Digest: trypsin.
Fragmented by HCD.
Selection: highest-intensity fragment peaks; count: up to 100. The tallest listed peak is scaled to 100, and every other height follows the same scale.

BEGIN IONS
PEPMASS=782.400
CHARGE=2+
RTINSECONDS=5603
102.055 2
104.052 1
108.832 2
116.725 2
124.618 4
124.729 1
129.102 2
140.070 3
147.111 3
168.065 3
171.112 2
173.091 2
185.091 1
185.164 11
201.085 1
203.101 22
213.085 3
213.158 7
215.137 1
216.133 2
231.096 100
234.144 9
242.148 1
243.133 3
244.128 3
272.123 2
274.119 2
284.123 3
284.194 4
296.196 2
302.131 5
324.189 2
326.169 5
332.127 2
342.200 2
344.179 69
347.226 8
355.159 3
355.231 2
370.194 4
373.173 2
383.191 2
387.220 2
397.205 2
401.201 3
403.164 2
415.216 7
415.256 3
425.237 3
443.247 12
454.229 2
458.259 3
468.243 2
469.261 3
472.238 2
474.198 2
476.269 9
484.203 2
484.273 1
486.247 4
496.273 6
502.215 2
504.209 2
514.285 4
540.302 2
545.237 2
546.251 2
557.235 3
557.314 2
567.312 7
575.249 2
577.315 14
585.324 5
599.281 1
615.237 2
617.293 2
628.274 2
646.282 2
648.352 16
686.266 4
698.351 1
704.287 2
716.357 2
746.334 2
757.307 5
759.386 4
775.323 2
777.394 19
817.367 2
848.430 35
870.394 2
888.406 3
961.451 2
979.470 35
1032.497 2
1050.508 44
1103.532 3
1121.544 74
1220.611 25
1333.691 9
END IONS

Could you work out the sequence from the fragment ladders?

Precursor record: m/z 782.400 | charge 2+ | neutral mass 1562.785 Da.

y series, C-terminal residue first, counted from water plus a proton (19.018):
y1 147.111: +128.093 = K
y2 234.144: +87.033 = S
y3 347.226: +113.082 = L/I
y4 476.269: +129.043 = E
y5 577.315: +101.046 = T
y6 648.352: +71.037 = A
y7 777.394: +129.042 = E
y8 848.430: +71.036 = A
y9 979.470: +131.040 = M
y10 1050.508: +71.038 = A
y11 1121.544: +71.036 = A
y12 1220.611: +99.067 = V
y13 1333.691: +113.080 = L/I
MH+ - last y ion: 230.10 = maybe E + T, or M + V; order not shown

Reading the b ions from the N-terminus, with a proton (1.007) as the start:
b2 231.096: +230.089 = maybe E + T; order not shown
b3 344.179: +113.083 = L/I
b4 443.247: +99.068 = V
b5 514.285: +71.038 = A
b6 585.324: +71.039 = A
b7 716.357: +131.033 = M

These singly charged ions give only part of the sequence: <gap 230.089>LVAAMAEATELSK. Mass does not tell L from I, so L stands for either.

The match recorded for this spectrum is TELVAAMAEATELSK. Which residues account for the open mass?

Gap 230.089 -> TE (230.090)
Calculated mass 1562.786 Da; observed 1562.785 Da.

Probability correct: 0.99
Fragment matches:
231.096,b2
1121.544,y11
344.179,b3
1050.508,y10
848.430,y8
979.470,y9
1220.611,y12
203.101,a2
777.394,y7
648.352,y6
577.315,y5
443.247,b4
185.164,internal-LV-CO
1333.691,y13
476.269,y4
234.144,y2
347.226,y3
567.312,b6-H2O
415.216,internal-ATEL
213.158,internal-LV
496.273,b5-H2O
585.324,b6
302.131,internal-EAT
326.169,b3-H2O
284.194,internal-LVA
514.285,b5
759.386,y7-H2O
1103.532,y11-H2O
284.123,internal-EAT-H2O
458.259,y4-H2O
243.133,internal-EL
425.237,b4-H2O
147.111,y1
213.085,b2-H2O
1032.497,y10-H2O
274.119,internal-AAM
173.091,internal-AT
355.231,internal-LVAA
272.123,internal-AEA
171.112,internal-VA
961.451,y9-H2O
342.200,internal-ELV
324.189,internal-ELV-H2O
403.164,internal-AMAE
716.357,b7
102.055,imm(E)
216.133,y2-H2O
129.102,y1-H2O
332.127,internal-MAE
242.148,internal-VAA
104.052,imm(M)
215.137,internal-EL-CO
698.351,b7-H2O
201.085,internal-AE